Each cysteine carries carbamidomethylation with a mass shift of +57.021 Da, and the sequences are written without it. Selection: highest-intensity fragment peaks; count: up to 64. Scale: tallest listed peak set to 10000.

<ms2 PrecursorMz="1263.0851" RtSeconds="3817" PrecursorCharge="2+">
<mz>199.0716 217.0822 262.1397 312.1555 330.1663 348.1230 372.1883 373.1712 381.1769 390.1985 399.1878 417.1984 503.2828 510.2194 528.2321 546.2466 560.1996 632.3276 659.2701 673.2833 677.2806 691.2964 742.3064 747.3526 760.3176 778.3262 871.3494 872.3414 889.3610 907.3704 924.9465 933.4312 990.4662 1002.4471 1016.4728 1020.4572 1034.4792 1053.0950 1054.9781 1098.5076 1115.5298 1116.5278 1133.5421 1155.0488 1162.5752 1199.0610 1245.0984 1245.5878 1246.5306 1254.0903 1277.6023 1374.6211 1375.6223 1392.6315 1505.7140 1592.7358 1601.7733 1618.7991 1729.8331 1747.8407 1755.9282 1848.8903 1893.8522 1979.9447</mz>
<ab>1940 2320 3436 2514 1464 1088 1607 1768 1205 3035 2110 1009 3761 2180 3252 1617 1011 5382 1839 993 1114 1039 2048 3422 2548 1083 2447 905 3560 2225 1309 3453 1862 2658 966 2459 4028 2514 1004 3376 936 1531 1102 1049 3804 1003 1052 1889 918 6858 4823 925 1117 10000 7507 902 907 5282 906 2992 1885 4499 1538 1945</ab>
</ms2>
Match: ESISEMTELIDDKTWDELQDK (0.99)
Elemental formula: C107H169N25O43S
Monoisotopic mass: 2524.1527 Da
Mass error: +1.2 ppm
Bonds covered: 18 of 20
From protein: Flagella biosynthesis regulatory protein FliZ (fliZ, A0A6L9JH51)
Location: 47-67
Annotation:
b2-H2O	199.0716
b2	217.0822
y2	262.1397
b3-H2O	312.1555
b3	330.1663
int. SEM	348.1230
y3-H2O	372.1883
y3-NH3	373.1712
y3	390.1985
b4-H2O	399.1878
b4	417.1984
y4	503.2828
b5-H2O	528.2321
b5	546.2466
y5	632.3276
b6-H2O	659.2701
b6	677.2806
y6	747.3526
b7-H2O	760.3176
b7	778.3262
b8-H2O	889.3610
b8	907.3704
y15 2+	924.9465
y7	933.4312
y16 2+	990.4662
b9-H2O	1002.4471
y8-H2O	1016.4728
b9	1020.4572
y8	1034.4792
y18 2+	1098.5076
b10-H2O	1115.5298
b10	1133.5421
y19 2+	1155.0488
y9	1162.5752
prec-H2O 2+	1254.0903
y10	1277.6023
y11-H2O	1374.6211
y11-H2O isotope	1375.6223
y11	1392.6315
y12	1505.7140
b14	1592.7358
y13-NH3	1601.7733
y13	1618.7991
y14-H2O	1729.8331
y14	1747.8407
y15	1848.8903
b16	1893.8522
y16	1979.9447

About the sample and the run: Organism(s): Photorhabdus laumondii. Protein digestion was performed with trypsin. Instrument used: Q Exactive.